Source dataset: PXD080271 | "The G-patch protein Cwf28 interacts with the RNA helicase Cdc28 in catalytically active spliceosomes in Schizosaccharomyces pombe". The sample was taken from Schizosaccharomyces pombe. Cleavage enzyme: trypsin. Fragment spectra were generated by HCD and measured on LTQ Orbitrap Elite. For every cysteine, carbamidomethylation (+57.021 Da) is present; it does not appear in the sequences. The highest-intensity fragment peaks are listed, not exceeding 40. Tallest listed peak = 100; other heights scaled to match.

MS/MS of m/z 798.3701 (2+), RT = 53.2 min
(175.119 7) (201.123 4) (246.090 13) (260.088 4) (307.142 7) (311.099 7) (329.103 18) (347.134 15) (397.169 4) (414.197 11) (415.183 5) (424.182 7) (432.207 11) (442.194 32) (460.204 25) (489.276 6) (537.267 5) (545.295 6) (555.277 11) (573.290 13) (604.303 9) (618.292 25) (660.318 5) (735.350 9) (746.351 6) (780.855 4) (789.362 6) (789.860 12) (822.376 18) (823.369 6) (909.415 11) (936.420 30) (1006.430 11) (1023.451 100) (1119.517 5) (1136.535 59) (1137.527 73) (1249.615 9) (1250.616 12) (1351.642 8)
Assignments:
mz,ion
175.119,y1+ +R
489.276,y4+ +NTV
604.303,y5+ +D
735.350,y6+ +M
822.376,y7+ +S
936.420,y8+ +N
1023.451,y9+ +S
1136.535,y10+ +L
1249.615,y11+ +L
260.088,b3+ +DGS
460.204,b5+ +SL
573.290,b6+ +L
660.318,b7+ +S
1006.430,y9-NH3+
1119.517,y10-NH3+
442.194,b5-H2O+
555.277,b6-H2O+
432.207,a5+
545.295,a6+
789.362,prec-H2O++
789.860,prec-NH3++
201.123,int SL
1250.616,y11+ isotope
Likeliest peptide: DGSSLLSNSMDNTVR, 0.99
Chemical formula: C62H106N20O27S
Calculated monoisotopic mass: 1594.7257 Da
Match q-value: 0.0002
Source protein: Pre-mRNA-splicing factor cwf17 (cwf17, O94620)
Protein's organism: Schizosaccharomyces pombe